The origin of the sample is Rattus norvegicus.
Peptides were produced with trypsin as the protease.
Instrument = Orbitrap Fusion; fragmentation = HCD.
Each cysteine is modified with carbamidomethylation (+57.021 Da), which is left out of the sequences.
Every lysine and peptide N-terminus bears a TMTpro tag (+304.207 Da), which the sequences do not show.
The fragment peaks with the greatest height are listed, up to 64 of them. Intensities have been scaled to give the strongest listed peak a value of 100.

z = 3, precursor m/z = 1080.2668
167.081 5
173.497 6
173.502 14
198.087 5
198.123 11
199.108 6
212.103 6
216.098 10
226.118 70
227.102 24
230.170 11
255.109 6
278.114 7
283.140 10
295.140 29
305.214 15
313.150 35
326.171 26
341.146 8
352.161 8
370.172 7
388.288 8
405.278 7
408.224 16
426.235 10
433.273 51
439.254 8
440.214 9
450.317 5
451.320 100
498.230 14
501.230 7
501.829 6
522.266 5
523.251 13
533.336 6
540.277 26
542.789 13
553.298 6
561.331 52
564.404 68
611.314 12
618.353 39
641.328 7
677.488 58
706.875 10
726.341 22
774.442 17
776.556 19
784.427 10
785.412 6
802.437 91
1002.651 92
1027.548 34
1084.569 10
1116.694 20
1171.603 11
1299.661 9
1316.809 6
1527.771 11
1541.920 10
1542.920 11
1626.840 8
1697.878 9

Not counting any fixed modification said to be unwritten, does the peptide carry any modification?
The answer is no.

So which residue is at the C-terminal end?
Lysine, i.e. K.

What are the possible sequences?
QQGPSPQGSQLDVAPQSLNPEVLLK (very strong, 99%)

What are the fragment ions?
internal-SQ-18 198.09 | internal-PQ-28 198.12 | internal-PE-28 199.11 | internal-NP 212.10 | internal-SQ 216.10 | internal-PQ 226.12 | internal-PE 227.10 | internal-QGP 283.14 | internal-SPQ-18 295.14 | intact tag 305.21 | internal-SPQ 313.15 | internal-PEV 326.17 | internal-NPE 341.15 | internal-QGPS 370.17 | a1 405.28 | internal-PQSL 426.24 | b1 433.27 | internal-PEVL 439.25 | internal-NPEV 440.21 | y1 451.32 | internal-PQGSQ 498.23 | y6^2 501.83 | a2 533.34 | internal-PQSLN 540.28 | b2 561.33 | y2 564.40 | internal-PQGSQL 611.31 | b3 618.35 | y3 677.49 | a5 774.44 | y4 776.56 | b5-18 784.43 | b5-17 785.41 | b5 802.44 | y6 1002.65 | b7 1027.55 | b8 1084.57 | y7 1116.69 | b9 1171.60 | b10 1299.66 | y9 1316.81 | b12 1527.77 | y11 1541.92 | y11 M+1 1542.92 | b13 1626.84 | b14 1697.88

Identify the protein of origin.
Bcl2-like 13 (Bcl2l13, A0A8I6ABQ2), residues 34 to 58; the same sequence is also encoded elsewhere (other genes: 1).

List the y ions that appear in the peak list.
y1, y2, y3, y4, y6, y7, y9 and y11.